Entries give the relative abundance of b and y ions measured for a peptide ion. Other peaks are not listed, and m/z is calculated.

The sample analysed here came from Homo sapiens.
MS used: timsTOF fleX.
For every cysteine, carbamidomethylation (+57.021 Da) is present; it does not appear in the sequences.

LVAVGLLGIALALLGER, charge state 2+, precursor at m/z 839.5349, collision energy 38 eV
383.265 37 b4
440.287 38 b5
474.267 27 y4
658.388 63 y6
666.455 48 b7
723.476 100 b8
771.472 95 y7
836.560 27 b9
842.509 59 y8
907.598 70 b10
955.594 11 y9
1012.615 56 y10
1125.699 73 y11
1317.887 50 b14

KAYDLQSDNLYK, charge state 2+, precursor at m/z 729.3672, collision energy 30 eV
310.176 55 y2
363.203 83 b3
478.230 100 b4
537.303 37 y4
719.372 49 b6
739.362 34 y6
806.404 46 b7
867.421 83 y7
921.431 64 b8
980.505 10 y8
1035.474 26 b9
1095.532 54 y9
1148.558 97 b10
1258.595 41 y10
1311.622 30 b11
1329.632 52 y11

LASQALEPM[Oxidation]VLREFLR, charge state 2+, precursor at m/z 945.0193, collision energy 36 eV
471.256 66 b5
584.340 100 b6
1176.656 6 y9
1305.698 15 y10
1418.782 7 y11
1617.878 33 y13

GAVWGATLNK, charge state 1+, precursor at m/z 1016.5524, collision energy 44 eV
374.240 75 y3
471.235 80 b5
475.287 82 y4
542.272 48 b6
546.325 61 y5
603.346 10 y6
643.320 84 b7
756.404 93 b8
789.425 100 y7
870.447 75 b9

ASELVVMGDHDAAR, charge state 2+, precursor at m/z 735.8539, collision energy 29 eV
288.119 13 b3
500.271 100 b5
599.340 72 b6
684.306 37 y6
730.380 85 b7
741.327 90 y7
787.402 64 b8
872.368 41 y8
971.436 55 y9
1070.505 75 y10

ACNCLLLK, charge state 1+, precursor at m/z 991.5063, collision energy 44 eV
260.197 28 y2
486.365 31 y4
506.149 57 b4
619.233 41 b5
732.317 100 b6
760.439 99 y6
845.401 96 b7

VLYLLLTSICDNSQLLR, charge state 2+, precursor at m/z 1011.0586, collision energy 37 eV
401.287 49 y3
602.391 46 b5
715.475 61 b6
816.523 54 b7
1005.478 100 y8
1118.562 73 y9
1405.740 31 b12
1620.830 24 b14

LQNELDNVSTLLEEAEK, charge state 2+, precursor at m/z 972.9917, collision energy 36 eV
356.193 100 b3
476.235 60 y4
485.235 94 b4
598.320 100 b5
605.278 81 y5
718.362 81 y6
831.446 60 y7
926.458 30 b8
932.494 30 y8
1019.526 69 y9
1118.594 33 y10
1232.637 29 y11
1347.664 11 y12

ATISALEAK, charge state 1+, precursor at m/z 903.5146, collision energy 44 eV
347.193 52 y3
373.208 88 b4
444.245 100 b5
460.277 40 y4
557.329 62 b6
686.372 42 b7
757.409 62 b8

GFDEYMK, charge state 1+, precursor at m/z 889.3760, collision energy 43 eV
320.124 68 b3
441.217 61 y3
449.167 82 b4
570.259 79 y4
612.230 97 b5
685.286 27 y5
743.271 100 b6

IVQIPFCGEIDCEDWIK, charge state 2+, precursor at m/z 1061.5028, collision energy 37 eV
260.197 33 y2
341.218 100 b3
454.302 42 b4
551.355 13 b5
561.303 40 y4
698.424 15 b6
850.376 23 y6
858.454 40 b7
965.403 25 y7
1424.582 21 y11
1668.703 32 y13

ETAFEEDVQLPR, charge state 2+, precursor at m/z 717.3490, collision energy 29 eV
231.098 76 b2
272.172 22 y2
302.135 53 b3
385.256 100 y3
513.314 22 y4
612.383 37 y5
707.288 59 b6
727.410 73 y6
856.452 43 y7
921.384 59 b8
985.495 33 y8
1049.442 21 b9
1132.563 77 y9
1162.526 41 b10